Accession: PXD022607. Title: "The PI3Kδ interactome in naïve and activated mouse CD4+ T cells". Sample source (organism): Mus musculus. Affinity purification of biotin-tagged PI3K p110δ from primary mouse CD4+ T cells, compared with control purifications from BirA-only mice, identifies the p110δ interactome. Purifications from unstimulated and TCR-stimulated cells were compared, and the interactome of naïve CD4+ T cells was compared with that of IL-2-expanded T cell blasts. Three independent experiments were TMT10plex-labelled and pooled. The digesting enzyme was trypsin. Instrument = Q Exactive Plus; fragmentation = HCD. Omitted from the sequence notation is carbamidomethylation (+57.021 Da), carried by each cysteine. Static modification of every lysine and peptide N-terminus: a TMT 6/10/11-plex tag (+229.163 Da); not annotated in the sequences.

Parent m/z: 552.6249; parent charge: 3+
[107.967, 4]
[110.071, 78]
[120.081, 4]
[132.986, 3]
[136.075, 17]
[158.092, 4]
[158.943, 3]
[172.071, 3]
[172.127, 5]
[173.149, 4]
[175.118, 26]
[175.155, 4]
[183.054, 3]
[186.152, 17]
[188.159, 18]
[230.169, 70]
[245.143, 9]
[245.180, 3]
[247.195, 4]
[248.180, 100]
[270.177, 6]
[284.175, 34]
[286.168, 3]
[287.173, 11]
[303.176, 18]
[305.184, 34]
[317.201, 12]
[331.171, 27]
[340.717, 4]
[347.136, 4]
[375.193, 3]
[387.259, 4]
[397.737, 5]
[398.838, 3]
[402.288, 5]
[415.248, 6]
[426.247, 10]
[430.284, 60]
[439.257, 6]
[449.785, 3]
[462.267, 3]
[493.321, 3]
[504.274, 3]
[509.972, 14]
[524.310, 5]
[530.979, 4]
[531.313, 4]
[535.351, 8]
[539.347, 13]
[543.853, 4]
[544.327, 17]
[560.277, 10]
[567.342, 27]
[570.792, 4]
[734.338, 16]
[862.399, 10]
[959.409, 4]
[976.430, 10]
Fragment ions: 110.071 (H immonium), 230.169 (tag ion), 430.284 (b(2)+), 284.175 (b(3)++), 567.342 (b(3)+), 175.118 (y(1)+), 303.176 (y(2)+), 734.338 (y(7)+), 539.347 (a(3)+), 317.201 (b(1)+), 426.247 (b(6)++), 862.399 (y(9)+), 402.288 (a(2)+), 397.737 (b(5)++), 959.409 (y(10)-NH3+), 340.717 (b(4)++), 158.092 (y(1)-NH3+), 172.071 (int. NG)
Best hit: SLHINGAGSASEQR (confidence 99%)
Modified residues: only the fixed ones; Chemical formula: C65[13C]4H115N22[15N]O24; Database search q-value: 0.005; Protein: Serine/threonine-protein kinase 10 (Stk10, O55098); Species: Mus musculus; Residues whose order the peaks leave open: G8-E12